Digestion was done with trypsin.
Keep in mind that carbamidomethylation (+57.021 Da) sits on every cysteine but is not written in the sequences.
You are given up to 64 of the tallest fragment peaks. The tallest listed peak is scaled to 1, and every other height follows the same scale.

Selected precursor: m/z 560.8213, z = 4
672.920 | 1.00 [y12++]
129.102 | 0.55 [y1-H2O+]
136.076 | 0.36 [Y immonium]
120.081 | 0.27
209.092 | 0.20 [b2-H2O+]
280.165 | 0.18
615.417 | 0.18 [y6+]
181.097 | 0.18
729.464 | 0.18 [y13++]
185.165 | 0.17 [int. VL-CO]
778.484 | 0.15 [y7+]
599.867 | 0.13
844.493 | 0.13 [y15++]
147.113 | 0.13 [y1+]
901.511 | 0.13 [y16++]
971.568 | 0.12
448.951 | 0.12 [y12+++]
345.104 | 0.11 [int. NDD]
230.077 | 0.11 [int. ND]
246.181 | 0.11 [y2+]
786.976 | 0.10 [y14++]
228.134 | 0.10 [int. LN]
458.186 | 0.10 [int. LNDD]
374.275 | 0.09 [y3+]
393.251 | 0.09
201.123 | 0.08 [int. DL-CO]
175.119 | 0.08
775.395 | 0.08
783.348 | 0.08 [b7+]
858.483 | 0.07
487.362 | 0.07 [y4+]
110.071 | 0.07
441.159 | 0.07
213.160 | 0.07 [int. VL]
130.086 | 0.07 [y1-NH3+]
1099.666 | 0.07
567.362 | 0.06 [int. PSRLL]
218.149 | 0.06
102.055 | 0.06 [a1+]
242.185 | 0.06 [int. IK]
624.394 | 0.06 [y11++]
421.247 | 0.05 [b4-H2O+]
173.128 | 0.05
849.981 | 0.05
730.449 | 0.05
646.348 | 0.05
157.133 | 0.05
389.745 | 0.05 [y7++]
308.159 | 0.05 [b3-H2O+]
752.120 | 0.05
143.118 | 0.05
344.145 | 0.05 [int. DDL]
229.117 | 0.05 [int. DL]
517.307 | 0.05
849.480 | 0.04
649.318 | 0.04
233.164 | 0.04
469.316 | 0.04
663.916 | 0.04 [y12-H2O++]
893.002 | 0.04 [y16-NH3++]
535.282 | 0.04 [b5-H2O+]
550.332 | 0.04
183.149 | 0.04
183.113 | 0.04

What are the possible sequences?
EPVLNDDLPSRLLYGAIKVK - secure, 99%

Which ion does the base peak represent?
mz=672.920; ion=y12++; description=the last 12 residues (PSRLLYGAIKVK), charge 2+